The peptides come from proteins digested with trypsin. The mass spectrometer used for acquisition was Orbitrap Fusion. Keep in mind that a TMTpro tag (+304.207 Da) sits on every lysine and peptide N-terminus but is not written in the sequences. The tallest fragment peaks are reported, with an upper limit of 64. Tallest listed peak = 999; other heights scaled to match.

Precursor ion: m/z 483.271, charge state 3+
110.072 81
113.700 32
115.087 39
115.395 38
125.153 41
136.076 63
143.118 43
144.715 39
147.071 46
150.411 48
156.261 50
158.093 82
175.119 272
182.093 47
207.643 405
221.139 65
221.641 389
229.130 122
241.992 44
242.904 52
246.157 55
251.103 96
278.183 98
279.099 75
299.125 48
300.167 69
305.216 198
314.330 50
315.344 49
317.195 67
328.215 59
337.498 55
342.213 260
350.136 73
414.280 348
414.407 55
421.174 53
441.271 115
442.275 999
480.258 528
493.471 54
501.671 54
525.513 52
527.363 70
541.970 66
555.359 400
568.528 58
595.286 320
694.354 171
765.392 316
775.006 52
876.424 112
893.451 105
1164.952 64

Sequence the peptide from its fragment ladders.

For precursor m/z 483.271 and charge 3+: neutral mass 1446.791 Da.

y series, read from the C-terminus, beginning at water plus a proton (19.018):
y1 175.119: +156.101 = R
y2 246.157: +71.038 = A
y3 317.195: +71.038 = A
y4 480.258: +163.063 = Y
y5 595.286: +115.028 = D
y6 694.354: +99.068 = V
y7 765.392: +71.038 = A
y8 893.451: +128.059 = Q
Gap from the last y ion to MH+: 554.35 = tentatively H + L/I, after taking off the terminal +304.21, order unknown

b ions, from the N-terminus, starting at a proton (1.007):
b1 442.275: +441.268 = H with the terminal +304.21
b2 555.359: +113.084 = L/I

For the matched peptide, HLQAVDYAAR, the calculated mass is 1446.790 Da. The ladders do not distinguish L from I.

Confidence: 0.99
Fragment assignments: {"110.07": "Imm-H", "136.08": "Imm-Y", "158.09": "y1-17", "175.12": "y1", "221.64": "b1^2", "229.13": "y2-17", "246.16": "y2", "251.10": "int(DY-28)", "278.18": "b2^2", "279.10": "int(DY)", "300.17": "y3-17", "305.22": "tag ion", "317.20": "y3", "342.21": "b3^2", "350.14": "int(DYA)", "414.28": "a1", "421.17": "int(DYAA)", "442.28": "b1", "480.26": "y4", "527.36": "a2", "555.36": "b2", "595.29": "y5", "694.35": "y6", "765.39": "y7", "876.42": "y8-17", "893.45": "y8"}